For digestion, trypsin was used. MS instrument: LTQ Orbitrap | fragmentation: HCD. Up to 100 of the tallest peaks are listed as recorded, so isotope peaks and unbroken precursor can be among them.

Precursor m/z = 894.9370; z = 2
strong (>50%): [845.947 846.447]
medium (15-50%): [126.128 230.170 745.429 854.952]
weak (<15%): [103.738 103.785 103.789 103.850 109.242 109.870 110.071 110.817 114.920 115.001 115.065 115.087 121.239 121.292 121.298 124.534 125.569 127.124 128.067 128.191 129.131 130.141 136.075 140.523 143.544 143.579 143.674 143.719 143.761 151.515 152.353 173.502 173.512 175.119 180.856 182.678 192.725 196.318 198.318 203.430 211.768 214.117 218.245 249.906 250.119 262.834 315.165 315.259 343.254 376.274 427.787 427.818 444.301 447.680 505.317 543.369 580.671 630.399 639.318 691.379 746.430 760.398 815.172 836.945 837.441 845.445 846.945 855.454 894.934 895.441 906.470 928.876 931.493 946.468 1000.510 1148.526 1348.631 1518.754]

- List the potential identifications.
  {"(+229.16)-LTVSDGES(+79.97)GEEK(+229.16)": "near certain, 99%"}

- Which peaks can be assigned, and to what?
  y1 at 376.274; y2 at 505.317; y4 at 691.379; b1 at 343.254; b2 at 444.301; b3 at 543.369; b4 at 630.399; b5 at 745.429; b7 at 931.493; y5-H3PO4 at 760.398; y7-H3PO4 at 946.468; y9-H3PO4 at 1148.526; y11-H3PO4 at 1348.631; b8-H3PO4 at 1000.510; a1 at 315.259; parent-H3PO4 2+ at 845.947; parent 2+ at 894.934; cleaved tag at 230.170; reporter at 126.128; reporter at 127.124; reporter at 129.131; reporter at 130.141; b5 iso1 at 746.430; parent-H3PO4 2+ iso1 at 846.447; parent-H3PO4 2+ iso2 at 846.945; parent 2+ iso1 at 895.441

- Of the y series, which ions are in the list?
  y1, y2 and y4.

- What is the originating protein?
  Transcriptional regulator ATRX (ATRX, P46100), residues 1345 to 1356.

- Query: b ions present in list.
  b1, b2, b3, b4, b5 and b7.

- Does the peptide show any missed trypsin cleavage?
  No site was missed.